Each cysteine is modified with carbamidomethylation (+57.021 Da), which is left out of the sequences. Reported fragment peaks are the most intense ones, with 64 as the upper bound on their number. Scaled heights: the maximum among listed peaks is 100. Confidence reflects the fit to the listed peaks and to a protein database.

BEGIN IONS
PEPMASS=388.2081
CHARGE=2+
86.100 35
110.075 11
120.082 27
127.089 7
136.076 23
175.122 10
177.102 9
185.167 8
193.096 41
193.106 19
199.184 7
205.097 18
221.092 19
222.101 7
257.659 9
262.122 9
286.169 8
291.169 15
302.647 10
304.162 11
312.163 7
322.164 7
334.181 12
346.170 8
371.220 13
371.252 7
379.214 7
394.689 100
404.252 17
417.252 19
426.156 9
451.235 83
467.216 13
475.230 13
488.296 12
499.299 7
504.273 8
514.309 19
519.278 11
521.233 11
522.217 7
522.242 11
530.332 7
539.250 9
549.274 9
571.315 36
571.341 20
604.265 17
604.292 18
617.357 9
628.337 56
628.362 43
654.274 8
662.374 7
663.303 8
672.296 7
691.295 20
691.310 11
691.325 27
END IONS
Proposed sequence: FGGPLER, very strong
Chemical formula: C35H54N10O10
Calculated monoisotopic mass: 774.4024 Da
Mass error: -1.0 ppm
Backbone bonds with an ion: 6 of 6
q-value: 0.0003
Organism: Homo sapiens
Order not shown by the fragments: none
Assigned peaks:
m/z 628.337: y6
m/z 571.315: y5
m/z 86.100: L/I immonium
m/z 120.082: F immonium
m/z 514.309: y4
m/z 417.252: y3
m/z 205.097: b2
m/z 304.162: y2
m/z 175.122: y1
m/z 257.659: y4^2+
m/z 262.122: b3
m/z 177.102: a2
m/z 286.169: y5^2+

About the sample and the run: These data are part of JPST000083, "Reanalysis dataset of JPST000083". The sample was taken from Homo sapiens. Sample details: strain: 414C2 induced pluripotent stem cell line; material: cells. Digestion was done with trypsin. The measurements were made on TripleTOF 5600.